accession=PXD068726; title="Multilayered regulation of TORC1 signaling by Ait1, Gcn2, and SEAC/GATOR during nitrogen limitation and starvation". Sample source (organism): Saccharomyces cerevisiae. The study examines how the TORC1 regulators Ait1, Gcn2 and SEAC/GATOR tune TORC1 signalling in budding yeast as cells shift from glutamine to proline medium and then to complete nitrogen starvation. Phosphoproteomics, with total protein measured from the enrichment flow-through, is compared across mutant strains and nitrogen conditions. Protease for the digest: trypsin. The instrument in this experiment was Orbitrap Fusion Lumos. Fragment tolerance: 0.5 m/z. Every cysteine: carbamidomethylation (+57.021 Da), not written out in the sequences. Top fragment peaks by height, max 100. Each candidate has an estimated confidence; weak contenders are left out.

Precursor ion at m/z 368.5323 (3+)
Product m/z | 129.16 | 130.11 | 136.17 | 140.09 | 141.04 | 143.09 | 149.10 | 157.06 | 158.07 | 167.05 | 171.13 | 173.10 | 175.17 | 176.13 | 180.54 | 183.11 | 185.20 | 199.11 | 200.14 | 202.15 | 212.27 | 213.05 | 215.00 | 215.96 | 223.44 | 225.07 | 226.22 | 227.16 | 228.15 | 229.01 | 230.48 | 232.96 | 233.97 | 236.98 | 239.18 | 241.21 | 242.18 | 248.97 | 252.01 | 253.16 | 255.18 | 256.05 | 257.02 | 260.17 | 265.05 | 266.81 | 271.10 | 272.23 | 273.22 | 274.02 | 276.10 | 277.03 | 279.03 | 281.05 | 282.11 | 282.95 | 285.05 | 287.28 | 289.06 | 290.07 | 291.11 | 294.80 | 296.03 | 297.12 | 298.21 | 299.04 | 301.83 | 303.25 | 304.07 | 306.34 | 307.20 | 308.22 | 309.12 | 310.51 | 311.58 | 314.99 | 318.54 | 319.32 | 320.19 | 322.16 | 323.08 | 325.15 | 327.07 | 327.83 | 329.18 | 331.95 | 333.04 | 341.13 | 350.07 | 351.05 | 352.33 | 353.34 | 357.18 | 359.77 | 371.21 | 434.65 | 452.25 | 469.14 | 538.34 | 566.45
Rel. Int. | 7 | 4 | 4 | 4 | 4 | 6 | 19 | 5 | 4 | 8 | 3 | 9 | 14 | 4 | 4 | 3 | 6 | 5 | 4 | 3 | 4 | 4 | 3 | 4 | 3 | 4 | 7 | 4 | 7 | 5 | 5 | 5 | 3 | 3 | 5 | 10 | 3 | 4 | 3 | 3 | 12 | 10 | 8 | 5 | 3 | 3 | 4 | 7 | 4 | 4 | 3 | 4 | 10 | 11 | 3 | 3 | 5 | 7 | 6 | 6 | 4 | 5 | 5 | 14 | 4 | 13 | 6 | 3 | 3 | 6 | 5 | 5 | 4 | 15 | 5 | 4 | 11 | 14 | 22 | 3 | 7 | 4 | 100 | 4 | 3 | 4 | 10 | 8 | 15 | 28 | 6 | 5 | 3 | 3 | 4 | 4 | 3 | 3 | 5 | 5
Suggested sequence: not identified